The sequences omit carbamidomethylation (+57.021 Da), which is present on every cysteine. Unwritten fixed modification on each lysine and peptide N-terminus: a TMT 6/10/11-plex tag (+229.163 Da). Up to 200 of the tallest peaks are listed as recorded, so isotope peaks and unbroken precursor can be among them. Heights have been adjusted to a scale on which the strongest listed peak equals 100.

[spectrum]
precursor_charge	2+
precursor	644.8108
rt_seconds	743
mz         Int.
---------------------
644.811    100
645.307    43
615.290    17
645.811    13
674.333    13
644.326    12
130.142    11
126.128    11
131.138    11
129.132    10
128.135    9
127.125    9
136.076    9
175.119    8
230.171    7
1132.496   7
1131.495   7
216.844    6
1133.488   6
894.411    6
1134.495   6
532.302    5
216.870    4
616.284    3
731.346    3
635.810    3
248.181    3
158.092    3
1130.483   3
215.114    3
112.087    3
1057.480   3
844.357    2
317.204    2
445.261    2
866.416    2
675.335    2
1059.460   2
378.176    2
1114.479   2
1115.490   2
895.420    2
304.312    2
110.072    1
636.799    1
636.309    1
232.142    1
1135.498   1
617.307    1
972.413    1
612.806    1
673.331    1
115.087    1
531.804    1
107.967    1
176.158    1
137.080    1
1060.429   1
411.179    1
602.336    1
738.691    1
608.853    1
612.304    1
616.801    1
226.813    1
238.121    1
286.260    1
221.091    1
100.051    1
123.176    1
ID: SQGGDGYYGR
Match probability: 0.99
Precursor mass error: +1.8 ppm | Matched intensity: 78% | Bond coverage: 7 of 9 | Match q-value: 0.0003 | Observed mass: 1287.607 Da | Stretches of unproven order: G3-D5
Interpreted peaks: 112.087 is Imm-R-NH3, 126.128 is reporter ion, 127.125 is reporter ion, 128.135 is reporter ion, 129.132 is reporter ion, 130.142 is reporter ion, 131.138 is reporter ion, 136.076 is Imm-Y, 137.080 is Imm-Y 13C, 158.092 is y(1)-NH3, 175.119 is y(1), 215.114 is y(2)-NH3, 221.091 is internal GY, 230.171 is whole tag, 232.142 is y(2), 317.204 is b(1), 378.176 is y(3)-NH3, 445.261 is b(2), 615.290 is y(5), 635.810 is precursor-H2O(2+), 636.309 is precursor-H2O(2+) 13C, 644.811 is precursor(2+), 645.307 is precursor(2+) 13C, 645.811 is precursor(2+) 13C2, 674.333 is b(5), 675.335 is b(5) 13C, 731.346 is b(6), 844.357 is y(8), 866.416 is a(7), 894.411 is b(7), 895.420 is b(7) 13C, 972.413 is y(9), 1057.480 is b(8), 1114.479 is b(9), 1115.490 is b(9) 13C

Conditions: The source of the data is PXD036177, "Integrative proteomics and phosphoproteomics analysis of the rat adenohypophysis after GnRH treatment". Biological source: Rattus norvegicus. Experimental condition: material: adenohypophysis; multiplexed conditions: negative control and GnRH (gonadorelin) treated. The protein sample was treated with trypsin for digestion. Which instrument and fragmentation? Q Exactive HF and HCD.